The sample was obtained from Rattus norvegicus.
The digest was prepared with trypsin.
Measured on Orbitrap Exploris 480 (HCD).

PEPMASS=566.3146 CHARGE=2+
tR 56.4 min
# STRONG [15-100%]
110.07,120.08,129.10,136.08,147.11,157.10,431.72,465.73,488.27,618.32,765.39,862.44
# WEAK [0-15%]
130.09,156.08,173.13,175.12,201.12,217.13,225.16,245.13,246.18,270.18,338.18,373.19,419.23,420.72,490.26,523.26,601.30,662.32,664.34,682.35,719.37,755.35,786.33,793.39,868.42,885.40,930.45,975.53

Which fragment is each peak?
* 147.11 = y1 +K
* 419.23 = y4 +GSQ
* 490.26 = y5 +A
* 618.32 = y6 +Q
* 765.39 = y7 +F
* 862.44 = y8 +P
* 431.72 = y8^2
* 975.53 = y9 +L
* 488.27 = y9^2
* 157.10 = b2 +GV
* 270.18 = b3 +L
* 130.09 = y1-NH3
* 601.30 = y6-NH3
* 129.10 = a2
* 217.13 = internal PF-CO
* 245.13 = internal PF
* 373.19 = internal PFQ
* 120.08 = immonium F

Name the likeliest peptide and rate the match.
- GVLPFQAGSQK 99%

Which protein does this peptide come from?
Zinc finger CCCH-type antiviral protein 1 (Zc3hav1, Q8K3Y6), residues 725 to 735; number of other genes with the same peptide: 1.

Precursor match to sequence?
Using the theoretical m/z of 566.3115, one obtains an error of +5.5 ppm.

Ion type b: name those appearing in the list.
b2 and b3.

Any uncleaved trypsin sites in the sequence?
Missed sites: 0.